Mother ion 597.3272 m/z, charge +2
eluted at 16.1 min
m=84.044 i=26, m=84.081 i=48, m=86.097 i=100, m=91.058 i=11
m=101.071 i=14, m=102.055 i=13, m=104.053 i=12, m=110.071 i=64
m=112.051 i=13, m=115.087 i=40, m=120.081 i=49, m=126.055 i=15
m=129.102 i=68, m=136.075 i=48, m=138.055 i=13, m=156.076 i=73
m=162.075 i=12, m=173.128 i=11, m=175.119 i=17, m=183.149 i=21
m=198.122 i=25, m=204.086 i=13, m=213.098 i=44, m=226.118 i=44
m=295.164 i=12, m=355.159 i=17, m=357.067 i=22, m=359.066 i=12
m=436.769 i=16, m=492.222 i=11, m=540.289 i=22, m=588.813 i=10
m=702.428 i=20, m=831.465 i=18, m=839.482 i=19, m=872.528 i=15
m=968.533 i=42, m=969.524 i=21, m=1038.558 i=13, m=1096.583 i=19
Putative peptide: PQEMLRLLGH
Estimated confidence: 99%
Elemental formula: C52H88N16O14S | Calculated mass: 1192.6387 Da | Precursor mass error: +1.0 ppm | Share of listed intensity explained: 51% | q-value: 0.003 | From protein: NADPH:adrenodoxin oxidoreductase, mitochondrial (FDXR, P22570) | Position in protein: 482-491 | Protein's organism: Homo sapiens | Measured neutral mass: 1192.640 Da | Order taken from the database: M4-L8
Annotation:
156.076	y1
213.098	y2
839.482	y7
968.533	y8
1096.583	y9
226.118	b2
355.159	b3
1038.558	b9
540.289	y9-NH3 2+
198.122	a2
588.813	prec-NH3 2+
84.044	immonium E-H2O
86.097	immonium L/I
101.071	immonium Q
102.055	immonium E
104.053	immonium M
110.071	immonium H

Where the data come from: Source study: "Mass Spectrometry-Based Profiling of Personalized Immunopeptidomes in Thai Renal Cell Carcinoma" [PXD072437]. Organism of origin: Homo sapiens. Experimental condition: material: kidney tumour tissue; clinical group: renal cell carcinoma; extract: HLA class I immunopeptides (W6/32 immunoprecipitation); fraction: 6. Protease: none. MS used: Q Exactive HF.